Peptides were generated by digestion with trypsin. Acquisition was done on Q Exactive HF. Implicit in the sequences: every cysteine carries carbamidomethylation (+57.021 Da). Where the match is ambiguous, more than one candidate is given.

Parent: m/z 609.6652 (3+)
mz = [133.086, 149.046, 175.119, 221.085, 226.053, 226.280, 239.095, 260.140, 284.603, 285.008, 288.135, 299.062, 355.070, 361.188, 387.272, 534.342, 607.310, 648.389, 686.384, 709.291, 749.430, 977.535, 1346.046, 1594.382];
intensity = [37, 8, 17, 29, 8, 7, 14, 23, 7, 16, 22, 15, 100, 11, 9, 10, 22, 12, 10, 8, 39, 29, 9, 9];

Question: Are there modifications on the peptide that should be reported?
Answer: Negative.

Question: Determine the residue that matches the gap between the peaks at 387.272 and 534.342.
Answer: A gap of 147.070 fits phenylalanine (F), residue mass 147.068.

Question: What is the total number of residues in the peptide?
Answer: The peptide is 16 residues long.

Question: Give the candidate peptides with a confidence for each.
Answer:
1. TWAPPPSIDLTNFLVR (confident, 99%)

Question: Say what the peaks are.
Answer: 749.430: y6 | 977.535: y8 | 260.140: a2 | 288.135: b2 | 607.310: int(PPPSID) | 175.119: y1 | 648.389: y5 | 686.384: y12²⁺ | 534.342: y4 | 387.272: y3

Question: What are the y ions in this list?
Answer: y1, y3, y4, y5, y6, y8 and y12.

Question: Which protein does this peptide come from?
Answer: Fibronectin (FN1, P02751), residues 1377 to 1392.